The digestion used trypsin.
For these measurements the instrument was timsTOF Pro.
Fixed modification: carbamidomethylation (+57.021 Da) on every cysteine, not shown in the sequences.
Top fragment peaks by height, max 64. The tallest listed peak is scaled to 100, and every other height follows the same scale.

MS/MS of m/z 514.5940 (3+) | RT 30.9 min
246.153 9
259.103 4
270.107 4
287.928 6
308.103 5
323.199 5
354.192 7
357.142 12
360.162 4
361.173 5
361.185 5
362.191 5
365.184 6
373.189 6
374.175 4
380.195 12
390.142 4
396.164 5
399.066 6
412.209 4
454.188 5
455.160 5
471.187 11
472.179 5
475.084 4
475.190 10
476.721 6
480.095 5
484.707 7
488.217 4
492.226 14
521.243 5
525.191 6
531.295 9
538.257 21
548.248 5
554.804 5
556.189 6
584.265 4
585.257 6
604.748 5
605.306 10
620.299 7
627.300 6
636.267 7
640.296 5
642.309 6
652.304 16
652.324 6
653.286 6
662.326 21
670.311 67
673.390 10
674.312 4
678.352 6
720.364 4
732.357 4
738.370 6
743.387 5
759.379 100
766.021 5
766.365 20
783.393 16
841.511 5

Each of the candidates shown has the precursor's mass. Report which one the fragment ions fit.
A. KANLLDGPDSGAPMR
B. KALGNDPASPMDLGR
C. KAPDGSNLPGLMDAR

Best fit: C

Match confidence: 0.99
Peaks accounted for:
y2	246.153
int. GSN	259.103
int. PDG	270.107
int. PDGS	357.142
y3	361.185
y7++	380.195
y4-NH3	475.190
y4	492.226
b6-H2O	538.257
int. PDGSNL	584.265
y5	605.306
b13-NH3++	640.296
b7-H2O	652.304
b7-NH3	653.286
y6	662.326
b7	670.311
y7	759.379
b8-NH3	766.365
b8	783.393